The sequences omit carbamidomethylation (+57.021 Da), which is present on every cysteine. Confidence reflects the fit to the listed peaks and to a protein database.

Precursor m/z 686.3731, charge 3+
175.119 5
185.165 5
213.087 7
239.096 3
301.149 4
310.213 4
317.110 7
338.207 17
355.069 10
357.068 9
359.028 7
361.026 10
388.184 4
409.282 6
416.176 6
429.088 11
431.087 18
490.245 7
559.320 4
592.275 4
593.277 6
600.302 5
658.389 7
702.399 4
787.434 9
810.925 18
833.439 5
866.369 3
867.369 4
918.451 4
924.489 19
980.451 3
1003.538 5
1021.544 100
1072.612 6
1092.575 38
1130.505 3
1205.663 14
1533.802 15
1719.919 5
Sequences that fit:
#1 (pyro)-QLLVSGGDVLAPHEVAALER (99%)
Mods: cyclisation to pyroglutamate on the N-terminus
Precursor mass error: +1.1 ppm
Share of listed intensity explained: 63%
Protein match: Uncharacterized protein LOC113494126 isoform X1 (LOC113494126, A0A7E5VIJ3)
Species: Trichoplusia ni
Order not fixed by the main ion series: Q1-L3, G6-V9, A16-E19
Peak labels:
175.119 5 y(1)+
185.165 5 n/a
213.087 7 n/a
239.096 3 n/a
301.149 4 internal-VSGG
310.213 4 a(3)+
317.110 7 internal-SGGD
338.207 17 b(3)+
355.069 10 n/a
357.068 9 n/a
359.028 7 n/a
361.026 10 n/a
388.184 4 n/a
409.282 6 n/a
416.176 6 n/a
429.088 11 n/a
431.087 18 n/a
490.245 7 n/a
559.320 4 y(5)+
592.275 4 n/a
593.277 6 n/a
600.302 5 n/a
658.389 7 y(6)+
702.399 4 n/a
787.434 9 y(7)+
810.925 18 y(16)++
833.439 5 n/a
866.369 3 n/a
867.369 4 n/a
918.451 4 n/a
924.489 19 y(8)+
980.451 3 n/a
1003.538 5 y(9)-H2O+
1021.544 100 y(9)+
1072.612 6 n/a
1092.575 38 y(10)+
1130.505 3 n/a
1205.663 14 y(11)+
1533.802 15 y(15)+
1719.919 5 n/a

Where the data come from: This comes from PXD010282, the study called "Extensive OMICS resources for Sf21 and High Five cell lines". The study covers Spodoptera frugiperda and Trichoplusia ni. Experimental condition: strain: High Five; material: cells; extract: tryptic peptides, high pH reversed-phase prefractionated; method: MaxQuant Andromeda peak list, HCD FTMS. Enzymatic digestion was performed using trypsin. Fragment peaks have been charge-reduced to 1+ wherever their charge could be determined.